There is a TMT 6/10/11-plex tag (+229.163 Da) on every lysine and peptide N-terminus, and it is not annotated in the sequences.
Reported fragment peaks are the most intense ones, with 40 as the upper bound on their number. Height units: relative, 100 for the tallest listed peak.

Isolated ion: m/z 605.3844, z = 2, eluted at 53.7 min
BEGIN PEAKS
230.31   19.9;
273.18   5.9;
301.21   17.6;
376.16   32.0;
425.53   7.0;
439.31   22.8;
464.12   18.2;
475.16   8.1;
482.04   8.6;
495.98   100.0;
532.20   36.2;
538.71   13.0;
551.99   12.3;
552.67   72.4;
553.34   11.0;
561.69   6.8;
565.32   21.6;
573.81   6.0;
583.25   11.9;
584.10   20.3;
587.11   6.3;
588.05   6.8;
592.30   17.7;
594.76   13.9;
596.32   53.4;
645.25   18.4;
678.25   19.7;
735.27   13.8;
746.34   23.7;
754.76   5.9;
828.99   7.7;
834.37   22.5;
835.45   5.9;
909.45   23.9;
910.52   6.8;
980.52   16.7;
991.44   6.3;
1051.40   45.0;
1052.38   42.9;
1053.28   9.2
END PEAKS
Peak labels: 273.18 is a1, 301.21 is b1, 376.16 is y1, 464.12 is b2, 475.16 is y2, 532.20 is y3, 565.32 is b3, 596.32 is parent-H2O++, 645.25 is y4, 678.25 is b4, 735.27 is b5, 746.34 is y5, 834.37 is b6, 835.45 is b6 isotope, 909.45 is y6, 910.52 is y6 isotope
Assignment: AYTLGVK
P(correct): 99%
Close rivals: none found
PTMs: only the fixed ones; Chemical formula: C51[13C]8H98N10[15N]2O14; Calculated mass: 1208.7535 Da; Precursor error: +0.7 ppm; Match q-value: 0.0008; Order taken from the database: none

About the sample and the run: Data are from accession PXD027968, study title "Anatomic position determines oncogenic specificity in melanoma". Sampled organism(s): Homo sapiens. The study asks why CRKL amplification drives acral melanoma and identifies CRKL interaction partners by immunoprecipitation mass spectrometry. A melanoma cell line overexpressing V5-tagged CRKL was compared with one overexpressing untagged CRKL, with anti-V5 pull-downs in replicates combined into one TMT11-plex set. Experimental condition: strain: WM3918; material: melanoma cells; genotype: CRKL overexpression; extract: anti-V5 immunoprecipitation; multiplexed groups: V5-tagged CRKL bait (6 replicates) and untagged CRKL control (5 replicates). The sample was digested using trypsin. The peptide ions were fragmented by CID; the mass spectrometer was Orbitrap Fusion Lumos. Expect fragment mass errors of up to 0.5 m/z.